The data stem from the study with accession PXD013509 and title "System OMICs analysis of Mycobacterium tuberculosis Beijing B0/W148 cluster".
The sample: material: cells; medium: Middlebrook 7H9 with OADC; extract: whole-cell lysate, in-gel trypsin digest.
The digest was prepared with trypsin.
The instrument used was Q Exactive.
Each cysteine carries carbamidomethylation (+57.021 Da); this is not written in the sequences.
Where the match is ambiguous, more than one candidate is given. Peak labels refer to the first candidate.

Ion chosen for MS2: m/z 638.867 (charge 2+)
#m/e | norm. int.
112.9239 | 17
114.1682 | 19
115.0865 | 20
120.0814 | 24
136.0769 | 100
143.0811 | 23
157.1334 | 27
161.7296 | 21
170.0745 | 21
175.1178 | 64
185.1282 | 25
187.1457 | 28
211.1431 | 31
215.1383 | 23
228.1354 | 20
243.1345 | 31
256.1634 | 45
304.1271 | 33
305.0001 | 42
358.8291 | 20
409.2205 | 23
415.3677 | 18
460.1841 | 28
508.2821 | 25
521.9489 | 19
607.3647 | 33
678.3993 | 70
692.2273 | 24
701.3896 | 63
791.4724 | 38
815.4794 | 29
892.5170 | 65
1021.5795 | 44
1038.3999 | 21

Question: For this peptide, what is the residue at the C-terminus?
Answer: Arginine, written R.

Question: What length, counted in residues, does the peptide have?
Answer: The peptide has 12 residues.

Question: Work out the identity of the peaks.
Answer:
- 115.0865: a2
- 136.0769: imm(Y)
- 143.0811: b2
- 157.1334: int AL-CO
- 175.1178: y1
- 185.1282: int AL
- 215.1383: int TL
- 243.1345: int LE
- 256.1634: b3
- 409.2205: y3
- 508.2821: y4
- 607.3647: y5
- 678.3993: y6
- 791.4724: y7
- 892.5170: y8
- 1021.5795: y9

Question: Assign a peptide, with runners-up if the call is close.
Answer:
- AALETLAVVAYR 99%

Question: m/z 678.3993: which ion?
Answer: The identity of the m/z 678.3993 peak is y6: the last 6 residues (AVVAYR), charge 1+.

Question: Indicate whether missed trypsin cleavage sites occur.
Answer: No missed cleavages.

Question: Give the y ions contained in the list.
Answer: y1, y3, y4, y5, y6, y7, y8 and y9.